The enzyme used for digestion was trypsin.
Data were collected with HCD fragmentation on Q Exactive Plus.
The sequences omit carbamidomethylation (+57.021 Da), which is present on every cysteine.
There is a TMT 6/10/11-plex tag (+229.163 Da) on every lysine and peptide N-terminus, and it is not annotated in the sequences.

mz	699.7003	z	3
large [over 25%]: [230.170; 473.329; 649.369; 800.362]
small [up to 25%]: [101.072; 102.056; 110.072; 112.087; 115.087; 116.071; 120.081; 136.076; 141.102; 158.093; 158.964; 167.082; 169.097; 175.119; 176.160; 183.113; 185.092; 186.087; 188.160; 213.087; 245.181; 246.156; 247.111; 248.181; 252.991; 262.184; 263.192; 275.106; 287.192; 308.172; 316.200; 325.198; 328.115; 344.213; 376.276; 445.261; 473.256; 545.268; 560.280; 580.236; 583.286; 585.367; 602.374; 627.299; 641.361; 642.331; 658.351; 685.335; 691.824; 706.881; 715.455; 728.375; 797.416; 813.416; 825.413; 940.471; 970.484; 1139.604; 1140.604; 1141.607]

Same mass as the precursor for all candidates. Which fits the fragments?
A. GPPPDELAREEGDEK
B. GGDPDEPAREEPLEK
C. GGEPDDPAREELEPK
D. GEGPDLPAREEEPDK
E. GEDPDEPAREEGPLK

The answer is GGEPDDPAREELEPK, option C.

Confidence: firm, 99%
Matched peaks: [(376.276, "y1"), (473.329, "y2"), (602.374, "y3"), (715.455, "y4"), (649.369, "y9 2+"), (706.881, "y10 2+"), (287.192, "b1"), (344.213, "b2"), (473.256, "b3"), (685.335, "b5"), (800.362, "b6"), (627.299, "b10 2+"), (691.824, "b11 2+"), (445.261, "a3"), (141.102, "int PA-CO"), (169.097, "int PA"), (185.092, "int PD-CO"), (213.087, "int PD"), (325.198, "int PAR"), (328.115, "int PDD"), (583.286, "int PAREE"), (102.056, "Imm-E"), (112.087, "Imm-R-NH3"), (230.170, "whole tag")]